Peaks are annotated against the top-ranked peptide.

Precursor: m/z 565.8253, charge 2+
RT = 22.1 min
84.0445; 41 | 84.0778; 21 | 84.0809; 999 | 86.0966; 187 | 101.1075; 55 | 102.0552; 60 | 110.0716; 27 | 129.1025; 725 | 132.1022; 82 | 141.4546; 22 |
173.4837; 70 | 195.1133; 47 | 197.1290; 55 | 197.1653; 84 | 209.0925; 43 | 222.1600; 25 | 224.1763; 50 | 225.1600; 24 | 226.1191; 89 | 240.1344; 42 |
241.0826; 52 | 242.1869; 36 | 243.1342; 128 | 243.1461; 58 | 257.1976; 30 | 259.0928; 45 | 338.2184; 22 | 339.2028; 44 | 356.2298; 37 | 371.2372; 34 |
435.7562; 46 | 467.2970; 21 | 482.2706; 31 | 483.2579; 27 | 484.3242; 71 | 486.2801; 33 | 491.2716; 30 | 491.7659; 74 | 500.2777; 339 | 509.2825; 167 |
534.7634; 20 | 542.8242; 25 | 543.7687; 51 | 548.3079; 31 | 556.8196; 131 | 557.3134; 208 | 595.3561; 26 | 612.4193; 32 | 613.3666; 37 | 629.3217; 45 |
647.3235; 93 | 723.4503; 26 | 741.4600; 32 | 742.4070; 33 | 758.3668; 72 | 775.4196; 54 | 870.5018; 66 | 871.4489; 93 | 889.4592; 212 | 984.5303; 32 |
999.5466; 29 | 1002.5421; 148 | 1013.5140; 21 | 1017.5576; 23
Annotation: 84.0445 -> Imm-E-H2O, 84.0809 -> Imm-K-NH3, 86.0966 -> Imm-L/I, 101.1075 -> a1, 102.0552 -> Imm-E, 132.1022 -> y1, 224.1763 -> b2-H2O, 225.1600 -> b2-NH3, 241.0826 -> int EE-H2O, 242.1869 -> b2, 243.1342 -> y2-H2O, 243.1461 -> int NK, 257.1976 -> int KK, 259.0928 -> int EE, 338.2184 -> b3-H2O, 339.2028 -> b3-NH3, 356.2298 -> b3, 371.2372 -> b6^2, 435.7562 -> b7^2, 467.2970 -> b4-NH3, 484.3242 -> b4, 491.2716 -> b8-H2O^2, 491.7659 -> b8-NH3^2, 500.2777 -> b8^2, 556.8196 -> prec-H2O^2, 557.3134 -> prec-NH3^2, 612.4193 -> b5, 629.3217 -> y5-H2O, 647.3235 -> y5, 723.4503 -> b6-H2O, 741.4600 -> b6, 775.4196 -> y6, 870.5018 -> b7, 871.4489 -> y7-H2O, 889.4592 -> y7, 984.5303 -> y8-H2O, 999.5466 -> b8, 1002.5421 -> y8
Shortlist:
1. KLNKKEEEL	firm, 99%
Chemical formula: C49H87N13O17 | Matched intensity: 67% | Backbone bonds with an ion: 8 of 8 | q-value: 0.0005 | Protein's organism: Homo sapiens | Order not fixed by the main ion series: none

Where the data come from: The sample analysed here came from Homo sapiens. Experimental condition: run type: fraction series; strain: SK-N-MC expressing HLA-A*02:01; material: cells; health: Ewing sarcoma; treatment: interferon gamma; dose: 100 IU/mL; time: 24 h; extract: HLA class I peptides (bb7.2 immunoprecipitation); fraction: 1. Digestion protocol: none (no protease). Fragmentation: HCD; instrument: Orbitrap Fusion.